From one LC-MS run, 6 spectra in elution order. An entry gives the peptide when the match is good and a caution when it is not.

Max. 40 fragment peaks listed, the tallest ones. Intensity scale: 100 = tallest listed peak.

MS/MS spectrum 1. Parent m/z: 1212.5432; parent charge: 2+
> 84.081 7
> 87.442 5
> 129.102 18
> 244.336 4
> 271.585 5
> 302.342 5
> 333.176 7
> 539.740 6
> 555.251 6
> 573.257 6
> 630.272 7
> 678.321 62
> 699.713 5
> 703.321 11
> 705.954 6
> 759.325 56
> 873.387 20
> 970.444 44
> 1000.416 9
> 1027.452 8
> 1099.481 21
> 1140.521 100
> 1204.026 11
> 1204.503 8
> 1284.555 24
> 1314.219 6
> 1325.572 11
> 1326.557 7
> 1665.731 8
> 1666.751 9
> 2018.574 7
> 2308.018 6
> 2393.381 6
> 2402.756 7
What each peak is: y3 = 333.176; y7 = 703.321; y9 = 873.387; y10 = 970.444; y11 = 1027.452; y12 = 1140.521; y14 = 1325.572; y18 = 1665.731; b6 = 573.257; b7 = 630.272; b8 = 759.325; b11 = 1000.416; b12 = 1099.481; b14 = 1284.555; y1-H2O = 129.102; b6-H2O = 555.251; p-NH3 2+ = 1204.026; imm. K-NH3 = 84.081
Sequence: GESGNKGEP[+15.9949]GAVGQP[+15.9949]GPP[+15.9949]GPSGEEGK
Chance of being right: 0.40
Lower-ranked matches: something unlisted (0.60)
Observed mass: 2423.072 Da

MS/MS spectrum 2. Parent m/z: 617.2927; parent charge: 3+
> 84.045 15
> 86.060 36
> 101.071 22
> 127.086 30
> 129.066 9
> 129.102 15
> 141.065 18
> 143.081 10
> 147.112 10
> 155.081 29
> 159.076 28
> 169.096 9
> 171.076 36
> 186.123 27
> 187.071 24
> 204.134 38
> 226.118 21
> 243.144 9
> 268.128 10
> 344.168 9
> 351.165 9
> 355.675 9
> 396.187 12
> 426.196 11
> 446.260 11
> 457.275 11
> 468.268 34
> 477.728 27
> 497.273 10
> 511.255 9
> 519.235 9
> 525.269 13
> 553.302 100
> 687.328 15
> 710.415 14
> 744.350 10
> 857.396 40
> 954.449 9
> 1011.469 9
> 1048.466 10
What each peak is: y1 = 147.112; y2 = 204.134; y5 = 519.235; y7 = 687.328; y7 2+ = 344.168; y8 = 744.350; y9 = 857.396; y10 = 954.449; y10 2+ = 477.728; y11 = 1011.469; b2 = 187.071; y1-H2O = 129.102; y2-H2O = 186.123; a2 = 159.076; internal GPA = 226.118; internal P[+15.9949]GP = 268.128; internal QGPP[+15.9949] = 396.187; internal P[+15.9949]GPTG = 426.196; internal P[+15.9949]GPTGV = 525.269; imm. E-H2O = 84.045; imm. Q = 101.071
Sequence: GEP[+15.9949]GPTGVQGPP[+15.9949]GPAGEEGK
Chance of being right: 0.35
Lower-ranked matches: something unlisted (0.65)
Observed mass: 1848.856 Da

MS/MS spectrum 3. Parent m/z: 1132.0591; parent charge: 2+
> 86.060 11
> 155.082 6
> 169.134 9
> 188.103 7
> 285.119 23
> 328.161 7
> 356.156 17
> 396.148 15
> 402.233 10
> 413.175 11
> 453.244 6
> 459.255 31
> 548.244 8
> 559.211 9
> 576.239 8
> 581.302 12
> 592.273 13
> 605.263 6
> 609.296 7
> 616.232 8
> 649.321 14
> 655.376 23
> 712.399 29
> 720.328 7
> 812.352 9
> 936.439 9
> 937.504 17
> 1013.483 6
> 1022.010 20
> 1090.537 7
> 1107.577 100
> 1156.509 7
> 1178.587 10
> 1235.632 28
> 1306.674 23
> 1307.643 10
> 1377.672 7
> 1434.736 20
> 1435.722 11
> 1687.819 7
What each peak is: y4 = 402.233; y5 = 459.255; y7 = 655.376; y8 = 712.399; y10 = 937.504; y12 = 1107.577; y14 = 1235.632; y15 = 1306.674; y17 = 1434.736; y24 2+ = 1022.010; b6 = 576.239; y12-NH3 = 1090.537; y13-NH3 2+ = 581.302; b6-NH3 = 559.211; b7-NH3 = 616.232; b9-NH3 = 812.352; a6 = 548.244; internal GP = 155.082; internal P[+15.9949]GN = 285.119; internal P[+15.9949]GNA = 356.156; internal P[+15.9949]GNAG = 413.175; internal PVGAAG = 453.244
Sequence: GYP[+15.9949]GNAGPVGAAGAP[+15.9949]GPQGPVGPTGK
Chance of being right: 0.35
Lower-ranked matches: something unlisted (0.65)
Observed mass: 2262.104 Da

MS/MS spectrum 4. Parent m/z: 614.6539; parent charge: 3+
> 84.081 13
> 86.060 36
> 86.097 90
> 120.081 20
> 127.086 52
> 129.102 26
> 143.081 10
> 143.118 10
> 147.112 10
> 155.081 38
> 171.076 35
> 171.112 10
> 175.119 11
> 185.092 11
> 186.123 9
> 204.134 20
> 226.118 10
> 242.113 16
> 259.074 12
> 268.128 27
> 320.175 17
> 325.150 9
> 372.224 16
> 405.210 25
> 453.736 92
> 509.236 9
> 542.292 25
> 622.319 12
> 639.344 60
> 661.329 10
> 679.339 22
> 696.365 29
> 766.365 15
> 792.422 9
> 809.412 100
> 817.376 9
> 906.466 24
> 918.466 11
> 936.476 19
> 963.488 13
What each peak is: y1 = 147.112; y2 = 204.134; y4 = 372.224; y6 = 542.292; y7 = 639.344; y7 2+ = 320.175; y8 = 696.365; y9 = 809.412; y9 2+ = 405.210; y10 = 906.466; y10 2+ = 453.736; y11 = 963.488; b2 = 171.112; b7 = 622.319; b8 = 679.339; b9 = 792.422; b11 = 936.476; y1-H2O = 129.102; y2-H2O = 186.123; b8-H2O = 661.329; b11-H2O = 918.466; a2 = 143.118; internal GP-CO = 127.086; internal P[+15.9949]G-CO = 143.081; internal GP = 155.081; internal P[+15.9949]G = 171.076; internal PS = 185.092; internal GPA = 226.118; internal GPS = 242.113; internal GPP[+15.9949] = 268.128; internal GPP[+15.9949]G = 325.150; internal PP[+15.9949]GPSG = 509.236; imm. K-NH3 = 84.081; imm. L/I = 86.097
Sequence: IGPP[+15.9949]GPSGISGPP[+15.9949]GPP[+15.9949]GPAGK
Chance of being right: 0.65
Lower-ranked matches: something unlisted (0.35)
Observed mass: 1840.940 Da

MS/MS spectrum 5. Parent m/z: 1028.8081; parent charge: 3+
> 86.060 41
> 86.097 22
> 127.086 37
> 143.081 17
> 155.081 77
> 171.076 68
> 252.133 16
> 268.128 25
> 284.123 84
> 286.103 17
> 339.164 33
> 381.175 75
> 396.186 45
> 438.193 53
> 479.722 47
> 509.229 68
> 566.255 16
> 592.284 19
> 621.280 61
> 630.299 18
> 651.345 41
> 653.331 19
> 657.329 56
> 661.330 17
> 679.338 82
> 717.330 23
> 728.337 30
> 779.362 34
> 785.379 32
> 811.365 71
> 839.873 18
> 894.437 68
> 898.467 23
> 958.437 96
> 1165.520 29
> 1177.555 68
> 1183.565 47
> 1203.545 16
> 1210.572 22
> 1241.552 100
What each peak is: y6 = 630.299; y7 = 717.330; y10 = 958.437; y10 2+ = 479.722; y13 = 1241.552; y13 2+ = 621.280; y17 2+ = 811.365; y18 2+ = 839.873; y25 2+ = 1203.545; b8 = 679.338; y7-CH4SO = 653.331; y10-CH4SO = 894.437; y13-CH4SO = 1177.555; y17-CH4SO 2+ = 779.362; b8-H2O = 661.330; a8 = 651.345; internal GPP = 252.133; internal P[+15.9949]GP = 268.128; internal PGE = 284.123; internal PP[+15.9949]GA = 339.164; internal P[+15.9949]GPP[+15.9949] = 381.175; internal P[+15.9949]GPQ = 396.186; internal P[+15.9949]GPP[+15.9949]G = 438.193; internal P[+15.9949]GPP[+15.9949]GA = 509.229; imm. L/I = 86.097
Sequence: GLP[+15.9949]GPP[+15.9949]GAP[+15.9949]GPQGFQGPPGEPGEP[+15.9949]GASGPM[+15.9949]GPR
Chance of being right: 0.30
Lower-ranked matches: something unlisted (0.70)
Observed mass: 3083.402 Da

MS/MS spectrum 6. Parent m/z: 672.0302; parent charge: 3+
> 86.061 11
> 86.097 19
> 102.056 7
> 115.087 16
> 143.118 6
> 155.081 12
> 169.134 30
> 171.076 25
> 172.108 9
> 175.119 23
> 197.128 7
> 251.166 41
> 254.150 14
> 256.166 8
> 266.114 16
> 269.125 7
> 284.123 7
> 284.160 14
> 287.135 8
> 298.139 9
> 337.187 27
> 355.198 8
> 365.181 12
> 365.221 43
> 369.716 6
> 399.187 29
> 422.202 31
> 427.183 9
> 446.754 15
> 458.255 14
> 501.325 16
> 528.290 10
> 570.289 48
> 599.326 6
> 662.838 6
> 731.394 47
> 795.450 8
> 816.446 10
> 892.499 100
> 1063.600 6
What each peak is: y1 = 175.119; y6 = 528.290; y8 2+ = 369.716; y9 = 795.450; y10 = 892.499; y10 2+ = 446.754; b3 = 284.123; b3-H2O = 266.114; a1 = 102.056; internal PGPI = 365.221; imm. L/I = 86.097
Sequence: EGPAGLPGIDGRPGPIGPAGAR isolated at M+2
Chance of being right: 0.90
Elemental formula: C87H142N28O27
Intensity explained: 34%
Observed mass: 2013.069 Da (M+2 peak)

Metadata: Experimental condition: material: bone. The digestion used trypsin. What were the spectra measured on? Q Exactive Plus.